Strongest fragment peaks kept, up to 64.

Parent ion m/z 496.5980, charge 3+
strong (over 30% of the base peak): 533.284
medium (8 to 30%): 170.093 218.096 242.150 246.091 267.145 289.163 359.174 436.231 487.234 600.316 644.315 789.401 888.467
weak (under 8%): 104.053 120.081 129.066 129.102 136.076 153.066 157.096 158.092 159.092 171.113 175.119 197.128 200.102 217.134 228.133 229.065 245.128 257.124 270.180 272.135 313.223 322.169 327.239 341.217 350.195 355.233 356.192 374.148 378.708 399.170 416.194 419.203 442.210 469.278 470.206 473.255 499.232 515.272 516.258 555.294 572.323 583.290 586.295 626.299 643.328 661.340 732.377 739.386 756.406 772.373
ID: NMIGAIVGAQPFGGR
Estimated probability: 99%
PTMs: none; Share of listed intensity explained: 84%; Bonds covered: 12 of 14; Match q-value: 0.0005; Neutral mass: 1486.772 Da
Labelled peaks:
| m/z | ion |
|---|---|
| 104.053 | Imm-M |
| 120.081 | Imm-F |
| 129.066 | int. GA |
| 129.102 | int. VG-CO |
| 157.096 | int. VG |
| 158.092 | y1-NH3 |
| 171.113 | int. IG |
| 175.119 | y1 |
| 200.102 | int. AQ |
| 217.134 | int. PF-CO |
| 218.096 | a2 |
| 228.133 | int. VGA |
| 229.065 | b2-NH3 |
| 242.150 | int. IGA |
| 245.128 | int. PF |
| 246.091 | b2 |
| 257.124 | int. GAQ |
| 267.145 | y5++ |
| 270.180 | int. IVG |
| 272.135 | y3-NH3 |
| 289.163 | y3 |
| 341.217 | int. GAIV |
| 355.233 | int. IGAI |
| 356.192 | int. VGAQ |
| 359.174 | b3 |
| 399.170 | b4-NH3 |
| 416.194 | b4 |
| 419.203 | y4-NH3 |
| 436.231 | y4 |
| 470.206 | b5-NH3 |
| 487.234 | b5 |
| 516.258 | y5-NH3 |
| 533.284 | y5 |
| 572.323 | a6 |
| 583.290 | b6-NH3 |
| 600.316 | b6 |
| 644.315 | y6-NH3 |
| 661.340 | y6 |
| 732.377 | y7 |
| 739.386 | b8-NH3 |
| 756.406 | b8 |
| 772.373 | y8-NH3 |
| 789.401 | y8 |
| 888.467 | y9 |

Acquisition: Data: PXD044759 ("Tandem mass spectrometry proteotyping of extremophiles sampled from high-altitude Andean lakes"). Peptides were generated by digestion with trypsin. Spectra were acquired on Q Exactive HF.